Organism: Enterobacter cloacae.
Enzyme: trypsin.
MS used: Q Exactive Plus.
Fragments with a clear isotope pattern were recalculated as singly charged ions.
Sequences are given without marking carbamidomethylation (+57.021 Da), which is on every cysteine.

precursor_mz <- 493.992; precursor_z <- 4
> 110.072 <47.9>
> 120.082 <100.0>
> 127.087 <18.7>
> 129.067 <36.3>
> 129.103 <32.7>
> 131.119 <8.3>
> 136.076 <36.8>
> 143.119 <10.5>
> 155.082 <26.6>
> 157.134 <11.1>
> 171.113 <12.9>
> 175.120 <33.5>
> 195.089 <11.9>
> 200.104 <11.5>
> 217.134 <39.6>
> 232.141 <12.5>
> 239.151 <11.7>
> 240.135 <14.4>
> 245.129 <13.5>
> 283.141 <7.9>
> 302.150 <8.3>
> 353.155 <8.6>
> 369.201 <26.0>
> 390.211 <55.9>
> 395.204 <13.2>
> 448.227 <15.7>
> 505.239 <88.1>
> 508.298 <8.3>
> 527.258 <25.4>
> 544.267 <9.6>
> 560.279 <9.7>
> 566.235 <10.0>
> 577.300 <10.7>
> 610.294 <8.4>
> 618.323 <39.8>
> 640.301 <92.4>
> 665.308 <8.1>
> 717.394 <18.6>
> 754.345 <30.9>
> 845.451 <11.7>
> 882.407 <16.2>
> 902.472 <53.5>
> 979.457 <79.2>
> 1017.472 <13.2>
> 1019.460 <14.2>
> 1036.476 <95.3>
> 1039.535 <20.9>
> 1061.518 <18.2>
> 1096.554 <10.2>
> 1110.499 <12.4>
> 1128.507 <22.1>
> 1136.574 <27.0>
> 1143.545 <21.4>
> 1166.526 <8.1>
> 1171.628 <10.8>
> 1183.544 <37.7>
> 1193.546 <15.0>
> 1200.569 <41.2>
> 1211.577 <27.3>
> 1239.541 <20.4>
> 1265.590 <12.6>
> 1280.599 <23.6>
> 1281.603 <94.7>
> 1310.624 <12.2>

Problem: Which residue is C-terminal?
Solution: Arginine, written R.

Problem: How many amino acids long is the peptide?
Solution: The peptide has 18 residues.

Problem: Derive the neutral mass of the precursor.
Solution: Neutral mass = 4 × (m/z − 1.00728) = 1971.939 Da.

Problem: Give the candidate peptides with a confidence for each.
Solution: QKGETFADGHGQVLDTNR
Est. probability: 99%

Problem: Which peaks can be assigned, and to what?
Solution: 110.072 imm. H, 120.082 imm. F, 175.120 y1, 239.151 b2-H2O, 240.135 b2-NH3, 390.211 y3, 505.239 y4, 618.323 y5, 717.394 y6, 845.451 y7, 902.472 y8, 1039.535 y9, 1096.554 y10, 1110.499 b11-H2O, 1128.507 b11, 1211.577 y11, 1239.541 b12-NH3, 1265.590 y12-NH3

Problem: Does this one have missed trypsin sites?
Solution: Number missed: 1, directly after K2.

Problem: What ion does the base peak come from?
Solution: The signal at m/z 120.082 is annotated imm. F: the immonium ion of phenylalanine.